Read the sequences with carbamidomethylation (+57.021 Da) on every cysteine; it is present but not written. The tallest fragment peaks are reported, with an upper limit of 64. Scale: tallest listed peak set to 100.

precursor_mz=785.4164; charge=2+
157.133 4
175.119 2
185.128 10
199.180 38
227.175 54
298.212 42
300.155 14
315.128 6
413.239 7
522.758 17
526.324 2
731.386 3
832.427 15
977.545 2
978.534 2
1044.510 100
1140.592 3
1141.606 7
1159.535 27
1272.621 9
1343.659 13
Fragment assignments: internal-LA-CO (157.133), y1 (175.119), internal-LA (185.128), a2 (199.180), b2 (227.175), b3 (298.212), internal-ALD (300.155), internal-LALD (413.239), y9(2+) (522.758), b5 (526.324), y6 (731.386), y7 (832.427), y9 (1044.510), y10 (1159.535), y11 (1272.621), y12 (1343.659)
Proposed peptide: LLALDPDTGAEIWR
ID confidence: 0.99
Molecular formula: C71H112N18O22; Calculated mass: 1568.8199 Da; Intensity explained: 95%; Backbone bonds with an ion: 7 of 13; From protein: Quinoprotein glucose dehydrogenase (gcd, Q88MX4); Taxon: Pseudomonas putida; Precursor neutral mass: 1568.818 Da

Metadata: The sample was obtained from Pseudomonas putida KT2440. The proteins were cleaved with trypsin. Instrument of acquisition: LTQ Orbitrap XL.